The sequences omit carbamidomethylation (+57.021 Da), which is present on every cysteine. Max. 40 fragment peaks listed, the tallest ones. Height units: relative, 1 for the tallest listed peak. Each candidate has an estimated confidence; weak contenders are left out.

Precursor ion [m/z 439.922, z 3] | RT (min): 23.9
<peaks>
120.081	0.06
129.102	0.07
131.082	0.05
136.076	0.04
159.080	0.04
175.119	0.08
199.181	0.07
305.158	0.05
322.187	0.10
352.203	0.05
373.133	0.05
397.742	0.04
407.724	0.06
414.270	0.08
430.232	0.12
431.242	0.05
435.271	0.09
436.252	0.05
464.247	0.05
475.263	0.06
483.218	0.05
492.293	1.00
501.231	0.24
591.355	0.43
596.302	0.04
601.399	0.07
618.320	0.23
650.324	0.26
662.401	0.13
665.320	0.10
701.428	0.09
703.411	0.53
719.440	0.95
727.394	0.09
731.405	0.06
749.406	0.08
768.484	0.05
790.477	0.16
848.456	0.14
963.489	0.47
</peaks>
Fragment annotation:
| m/z | ion |
|---|---|
| 175.119 | y1 +R |
| 322.187 | y2 +F |
| 435.271 | y3 +L |
| 492.293 | y4 +G |
| 591.355 | y5 +V |
| 662.401 | y6 +A |
| 848.456 | y8 +EG |
| 963.489 | y9 +D |
| 727.394 | b7 |
| 305.158 | y2-NH3 |
| 475.263 | y4-NH3 |
| 199.181 | a2 |
| 373.133 | int(DEGA) |
| 120.081 | immonium F |
Leading candidate: IIKDEGAVGLFR
Certainty: confident, 99%
Monoisotopic mass: 1316.7452 Da | Share of listed intensity explained: 44% | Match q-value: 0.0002 | Observed mass: 1316.744 Da

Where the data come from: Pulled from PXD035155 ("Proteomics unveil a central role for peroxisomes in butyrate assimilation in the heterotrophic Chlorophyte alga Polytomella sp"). The sample derives from Polytomella sp. SAG 198.80. Conditions of this sample: strain: SAG 198.80; material: cells; medium: HBP medium with butyrate (1 gC/L); time: exponential growth phase. Proteolysis was carried out with trypsin. Mass spectrometer used: Q Exactive HF.